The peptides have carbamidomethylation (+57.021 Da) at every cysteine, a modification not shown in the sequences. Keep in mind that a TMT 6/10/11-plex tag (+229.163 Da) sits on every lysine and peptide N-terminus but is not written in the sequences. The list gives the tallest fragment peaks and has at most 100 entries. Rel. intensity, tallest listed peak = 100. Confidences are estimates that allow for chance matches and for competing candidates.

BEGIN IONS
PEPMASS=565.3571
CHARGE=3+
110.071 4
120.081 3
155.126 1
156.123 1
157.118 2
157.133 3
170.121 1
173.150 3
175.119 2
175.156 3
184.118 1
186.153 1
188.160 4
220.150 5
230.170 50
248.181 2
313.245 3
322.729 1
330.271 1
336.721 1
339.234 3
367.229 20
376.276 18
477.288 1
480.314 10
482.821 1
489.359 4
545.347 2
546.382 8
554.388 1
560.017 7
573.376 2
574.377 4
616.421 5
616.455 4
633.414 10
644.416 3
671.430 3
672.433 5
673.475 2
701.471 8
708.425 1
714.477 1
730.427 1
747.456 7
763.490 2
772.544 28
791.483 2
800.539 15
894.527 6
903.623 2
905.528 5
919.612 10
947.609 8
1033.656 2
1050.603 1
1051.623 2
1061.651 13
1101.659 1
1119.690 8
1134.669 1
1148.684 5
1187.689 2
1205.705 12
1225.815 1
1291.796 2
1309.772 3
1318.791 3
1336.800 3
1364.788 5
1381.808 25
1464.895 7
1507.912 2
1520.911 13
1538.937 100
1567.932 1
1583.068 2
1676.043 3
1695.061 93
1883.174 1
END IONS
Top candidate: GKGVFNSGLK
ID confidence: 99%
Alternative assignments: nothing close
Calculated mass: 1693.0495 Da
Mass error: -0.0 ppm
Bonds covered: 8 of 9
Organism: Homo sapiens
Measured neutral mass: 1693.049 Da
Assignments:
120.08	imm. F
230.17	whole tag
322.73	b2++
376.28	y1
489.36	y2
546.38	y3
616.46	a2
633.41	y4
673.48	a3
701.47	b3
730.43	y5-NH3
747.46	y5
772.54	a4
800.54	b4
894.53	y6
919.61	a5
947.61	b5
1033.66	a6
1061.65	b6
1148.68	b7
1187.69	b8-H2O
1205.71	b8
1318.79	b9

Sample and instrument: Organism: Homo sapiens. Sample details: material: esophageal biopsy; multiplexed: Barrett's esophagus, paired adjacent normal and non-Barrett's control biopsies. Digestion of the proteins employed trypsin. Instrument | Q Exactive HF-X. Note that fragments of known charge are reported as if singly charged.